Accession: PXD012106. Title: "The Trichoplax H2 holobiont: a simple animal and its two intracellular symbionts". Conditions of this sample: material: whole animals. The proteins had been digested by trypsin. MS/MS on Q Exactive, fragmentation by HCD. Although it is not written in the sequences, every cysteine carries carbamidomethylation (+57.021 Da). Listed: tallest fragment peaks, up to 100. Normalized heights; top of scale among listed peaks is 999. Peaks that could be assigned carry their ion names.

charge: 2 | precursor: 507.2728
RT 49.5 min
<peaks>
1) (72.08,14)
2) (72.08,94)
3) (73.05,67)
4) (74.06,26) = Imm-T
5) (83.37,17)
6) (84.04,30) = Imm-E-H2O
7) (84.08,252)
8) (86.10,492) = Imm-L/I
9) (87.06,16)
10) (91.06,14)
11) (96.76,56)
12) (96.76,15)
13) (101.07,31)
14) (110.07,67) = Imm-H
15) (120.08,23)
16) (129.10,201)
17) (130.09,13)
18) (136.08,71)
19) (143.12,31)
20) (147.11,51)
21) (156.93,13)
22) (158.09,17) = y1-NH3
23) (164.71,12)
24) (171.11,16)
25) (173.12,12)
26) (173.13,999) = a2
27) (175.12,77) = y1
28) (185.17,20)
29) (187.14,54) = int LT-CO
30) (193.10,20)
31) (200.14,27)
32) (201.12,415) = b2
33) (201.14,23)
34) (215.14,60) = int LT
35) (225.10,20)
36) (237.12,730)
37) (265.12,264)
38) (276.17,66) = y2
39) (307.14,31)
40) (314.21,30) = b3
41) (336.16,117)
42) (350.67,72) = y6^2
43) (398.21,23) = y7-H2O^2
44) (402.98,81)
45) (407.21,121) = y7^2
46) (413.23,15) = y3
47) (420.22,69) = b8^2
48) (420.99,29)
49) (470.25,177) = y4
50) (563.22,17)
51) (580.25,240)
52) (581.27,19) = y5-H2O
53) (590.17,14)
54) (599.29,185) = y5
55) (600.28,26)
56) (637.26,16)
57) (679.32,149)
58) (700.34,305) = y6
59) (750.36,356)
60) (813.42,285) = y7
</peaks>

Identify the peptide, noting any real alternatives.
SILTEGHTR, almost certain

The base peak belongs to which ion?
At m/z 173.13 the ion is a2, which denotes the first 2 residues (SI), charge 1+, minus CO.